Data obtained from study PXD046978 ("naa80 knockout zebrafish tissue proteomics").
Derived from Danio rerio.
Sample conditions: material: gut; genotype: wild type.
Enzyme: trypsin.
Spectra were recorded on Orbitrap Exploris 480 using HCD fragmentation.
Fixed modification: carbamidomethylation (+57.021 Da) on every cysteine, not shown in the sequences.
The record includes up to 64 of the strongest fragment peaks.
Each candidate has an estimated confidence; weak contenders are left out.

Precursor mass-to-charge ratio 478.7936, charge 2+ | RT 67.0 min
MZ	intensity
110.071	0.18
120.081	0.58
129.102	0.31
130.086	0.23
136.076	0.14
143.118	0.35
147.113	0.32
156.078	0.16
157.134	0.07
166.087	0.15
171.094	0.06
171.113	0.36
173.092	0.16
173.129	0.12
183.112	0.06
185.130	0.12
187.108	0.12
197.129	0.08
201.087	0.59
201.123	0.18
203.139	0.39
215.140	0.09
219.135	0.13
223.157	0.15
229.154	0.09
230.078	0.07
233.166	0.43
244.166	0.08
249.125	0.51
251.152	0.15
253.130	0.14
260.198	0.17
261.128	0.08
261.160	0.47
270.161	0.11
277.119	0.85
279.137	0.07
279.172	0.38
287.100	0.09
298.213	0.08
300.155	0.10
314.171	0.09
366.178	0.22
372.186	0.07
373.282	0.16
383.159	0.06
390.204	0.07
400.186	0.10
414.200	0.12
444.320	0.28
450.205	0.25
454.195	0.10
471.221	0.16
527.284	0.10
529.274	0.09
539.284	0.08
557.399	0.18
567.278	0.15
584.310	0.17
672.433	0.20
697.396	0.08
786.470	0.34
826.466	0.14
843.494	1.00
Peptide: LGNDIALIK, probability 99%
PTMs: none
Chemical formula: C43H77N11O13
Monoisotopic mass: 955.5702 Da
Precursor mass error: +2.5 ppm
Observed mass: 955.573 Da
Interpreted peaks: 843.49 y8, 171.11 b2, 143.12 a2, 786.47 y7, 147.11 y1, 129.10 y1-H2O, 444.32 y4, 130.09 y1-NH3, 672.43 y6, 557.40 y5, 584.31 b6, 260.20 y2, 373.28 y3, 567.28 b6-NH3, 826.47 y8-NH3, 414.20 int. NDIA, 300.16 int. DIA, 400.19 b4, 287.10 int. GND, 298.21 int. IAL, 697.40 b7, 372.19 a4, 383.16 b4-NH3